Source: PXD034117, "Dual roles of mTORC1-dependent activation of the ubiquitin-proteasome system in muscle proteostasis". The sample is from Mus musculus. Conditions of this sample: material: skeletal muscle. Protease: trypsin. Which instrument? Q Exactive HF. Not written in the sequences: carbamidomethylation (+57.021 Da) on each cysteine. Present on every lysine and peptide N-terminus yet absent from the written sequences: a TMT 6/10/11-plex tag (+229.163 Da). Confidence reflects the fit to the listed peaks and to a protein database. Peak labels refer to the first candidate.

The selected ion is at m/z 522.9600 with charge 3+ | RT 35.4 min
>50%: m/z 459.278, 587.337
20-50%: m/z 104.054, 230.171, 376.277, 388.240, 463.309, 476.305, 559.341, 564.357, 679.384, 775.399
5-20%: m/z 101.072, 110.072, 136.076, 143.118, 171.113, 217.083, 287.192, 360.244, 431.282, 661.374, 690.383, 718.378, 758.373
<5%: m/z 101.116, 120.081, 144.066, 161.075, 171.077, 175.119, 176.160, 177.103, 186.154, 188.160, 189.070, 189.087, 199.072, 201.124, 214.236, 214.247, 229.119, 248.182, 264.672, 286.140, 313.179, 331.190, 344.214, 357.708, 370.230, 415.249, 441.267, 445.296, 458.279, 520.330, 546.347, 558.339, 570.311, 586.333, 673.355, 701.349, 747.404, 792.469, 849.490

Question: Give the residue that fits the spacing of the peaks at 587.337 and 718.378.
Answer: The two peaks differ by 131.041; this matches methionine (M), residue mass 131.040.

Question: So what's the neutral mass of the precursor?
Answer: Multiplying (m/z − 1.00728) by 3 gives a neutral mass of 1565.858 Da.

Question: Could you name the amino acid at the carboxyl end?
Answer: Lysine (K)

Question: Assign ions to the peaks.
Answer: 376.277 (y1 +K) | 463.309 (y2 +S) | 564.357 (y3 +T) | 679.384 (y4 +D) | 792.469 (y5 +I) | 849.490 (y6 +G) | 287.192 (b1 +G) | 388.240 (b2 +T) | 459.278 (b3 +A) | 587.337 (b4 +Q) | 718.378 (b5 +M) | 775.399 (b6 +G) | 445.296 (y2-H2O) | 546.347 (y3-H2O) | 661.374 (y4-H2O) | 331.190 (y4-H2O^2+) | 370.230 (b2-H2O) | 441.267 (b3-H2O) | 570.311 (b4-NH3) | 701.349 (b5-NH3) | 758.373 (b6-NH3) | 360.244 (a2) | 431.282 (a3) | 559.341 (a4) | 690.383 (a5) | 747.404 (a6) | 143.118 (int GI-CO) | 161.075 (int MG-CO) | 171.077 (int TS-H2O) | 171.113 (int GI) | 189.070 (int MG) | 189.087 (int TS) | 199.072 (int DT-H2O) | 201.124 (int ID-CO) | 217.083 (int DT) | 229.119 (int ID) | 286.140 (int GID) | 101.072 (Imm-Q) | 104.054 (Imm-M) | 230.171 (intact tag)

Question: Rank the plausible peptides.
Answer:
* GTAQMGIDTSK - 99%

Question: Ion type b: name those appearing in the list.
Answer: b1, b2, b3, b4, b5 and b6.

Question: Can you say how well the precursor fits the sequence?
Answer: The error is +5.9 ppm, given a calculated m/z of 522.9569.